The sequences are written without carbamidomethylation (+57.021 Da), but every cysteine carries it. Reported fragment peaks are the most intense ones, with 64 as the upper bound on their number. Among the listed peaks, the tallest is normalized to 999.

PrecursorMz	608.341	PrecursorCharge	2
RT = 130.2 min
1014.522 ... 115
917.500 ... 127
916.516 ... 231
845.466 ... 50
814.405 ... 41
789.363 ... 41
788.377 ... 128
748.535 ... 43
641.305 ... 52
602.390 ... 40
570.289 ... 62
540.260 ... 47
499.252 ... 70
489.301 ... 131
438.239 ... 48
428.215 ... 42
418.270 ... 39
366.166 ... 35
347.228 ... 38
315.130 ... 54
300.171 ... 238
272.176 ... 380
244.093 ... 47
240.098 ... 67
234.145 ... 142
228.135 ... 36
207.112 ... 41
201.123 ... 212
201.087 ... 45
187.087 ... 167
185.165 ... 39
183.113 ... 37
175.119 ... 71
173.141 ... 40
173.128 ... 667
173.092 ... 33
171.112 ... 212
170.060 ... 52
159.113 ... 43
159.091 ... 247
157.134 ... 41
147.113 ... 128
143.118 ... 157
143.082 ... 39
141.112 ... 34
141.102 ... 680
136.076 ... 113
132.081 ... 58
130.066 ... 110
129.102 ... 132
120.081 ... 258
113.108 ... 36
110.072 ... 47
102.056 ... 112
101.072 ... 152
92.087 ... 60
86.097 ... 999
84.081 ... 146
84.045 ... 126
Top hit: LWADQIAAISK (confidence 99%)
Formula: C56H90N14O16
Observed mass: 1214.667 Da
Order not shown by the fragments: L1-W2, D4-Q5
Explained peaks:
1014.522 ... 115 [?]
917.500 ... 127 [?]
916.516 ... 231 [y9]
845.466 ... 50 [y8]
814.405 ... 41 [?]
789.363 ... 41 [?]
788.377 ... 128 [?]
748.535 ... 43 [?]
641.305 ... 52 [?]
602.390 ... 40 [y6]
570.289 ... 62 [?]
540.260 ... 47 [?]
499.252 ... 70 [?]
489.301 ... 131 [y5]
438.239 ... 48 [?]
428.215 ... 42 [?]
418.270 ... 39 [y4]
366.166 ... 35 [?]
347.228 ... 38 [y3]
315.130 ... 54 [internal-ADQ]
300.171 ... 238 [b2]
272.176 ... 380 [a2]
244.093 ... 47 [?]
240.098 ... 67 [?]
234.145 ... 142 [y2]
228.135 ... 36 [?]
207.112 ... 41 [?]
201.123 ... 212 [?]
201.087 ... 45 [?]
187.087 ... 167 [?]
185.165 ... 39 [?]
183.113 ... 37 [?]
175.119 ... 71 [?]
173.141 ... 40 [?]
173.128 ... 667 [?]
173.092 ... 33 [?]
171.112 ... 212 [?]
170.060 ... 52 [?]
159.113 ... 43 [?]
159.091 ... 247 [Imm-W]
157.134 ... 41 [?]
147.113 ... 128 [y1]
143.118 ... 157 [?]
143.082 ... 39 [?]
141.112 ... 34 [?]
141.102 ... 680 [?]
136.076 ... 113 [?]
132.081 ... 58 [?]
130.066 ... 110 [?]
129.102 ... 132 [y1-H2O]
120.081 ... 258 [?]
113.108 ... 36 [?]
110.072 ... 47 [?]
102.056 ... 112 [?]
101.072 ... 152 [Imm-Q]
92.087 ... 60 [?]
86.097 ... 999 [Imm-L/I]
84.081 ... 146 [Imm-K-NH3]
84.045 ... 126 [Imm-Q-NH3]
Probably co-isolated: VAEQFTAM(ox)FR, charge 2, m/z 608.29; its peaks: b2 171.112, y1 175.119, b4 428.215, y4 540.260, y5 641.305, y6 788.377

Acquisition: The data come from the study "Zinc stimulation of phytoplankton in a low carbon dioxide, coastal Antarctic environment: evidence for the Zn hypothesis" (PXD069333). Conditions of this sample: organism: marine phytoplankton community (marine metagenome); material: seawater particulate biomass on GFF filter; setting: coastal Antarctic surface ocean, shipboard incubation; treatment: iron. Proteolysis was carried out with trypsin. Instrument used: Orbitrap Fusion.